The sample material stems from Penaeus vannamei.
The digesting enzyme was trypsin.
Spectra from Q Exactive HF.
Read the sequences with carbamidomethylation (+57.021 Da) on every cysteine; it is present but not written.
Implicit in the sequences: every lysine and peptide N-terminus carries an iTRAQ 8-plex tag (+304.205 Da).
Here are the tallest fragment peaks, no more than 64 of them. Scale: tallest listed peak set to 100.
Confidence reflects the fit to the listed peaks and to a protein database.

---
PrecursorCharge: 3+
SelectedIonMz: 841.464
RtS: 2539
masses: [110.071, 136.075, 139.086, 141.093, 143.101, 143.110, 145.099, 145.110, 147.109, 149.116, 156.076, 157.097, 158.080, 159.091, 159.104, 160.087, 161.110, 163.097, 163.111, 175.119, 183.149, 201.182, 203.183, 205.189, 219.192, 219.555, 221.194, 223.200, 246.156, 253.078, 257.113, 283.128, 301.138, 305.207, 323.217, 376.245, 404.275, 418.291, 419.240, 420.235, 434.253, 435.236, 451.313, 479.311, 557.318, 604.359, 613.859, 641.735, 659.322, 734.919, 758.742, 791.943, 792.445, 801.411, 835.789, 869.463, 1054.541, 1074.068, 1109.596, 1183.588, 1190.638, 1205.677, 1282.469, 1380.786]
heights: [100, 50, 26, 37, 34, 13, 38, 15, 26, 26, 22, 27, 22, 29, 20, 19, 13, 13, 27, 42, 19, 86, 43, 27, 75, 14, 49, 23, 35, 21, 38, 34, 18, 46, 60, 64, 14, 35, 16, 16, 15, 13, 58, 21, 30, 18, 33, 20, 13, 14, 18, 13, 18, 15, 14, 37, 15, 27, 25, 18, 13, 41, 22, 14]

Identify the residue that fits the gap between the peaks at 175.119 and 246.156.
The spacing comes out at 71.037. That corresponds to alanine (A), residue mass 71.037.

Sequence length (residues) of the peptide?
The peptide is 19 residues long.

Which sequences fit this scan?
1. APLRDQQLIENAPLHFEAR (almost certain)

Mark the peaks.
ion	m/z
imm. H	110.071
y1	175.119
y2	246.156
b1	376.245
APLH internal	419.240
y7^2	435.236
b7^2	557.318
b8^2	613.859
y5	659.322
b10^2	734.919
b11^2	791.943
b11^2 iso1	792.445
precursor-NH3^3	835.789
y7	869.463
y9	1054.541
y18^2	1074.068
y10	1183.588

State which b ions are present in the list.
b1, b7, b8, b10 and b11.

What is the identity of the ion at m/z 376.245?
The annotation at m/z 376.245 is b1, which stands for the first residue (A), charge 1+.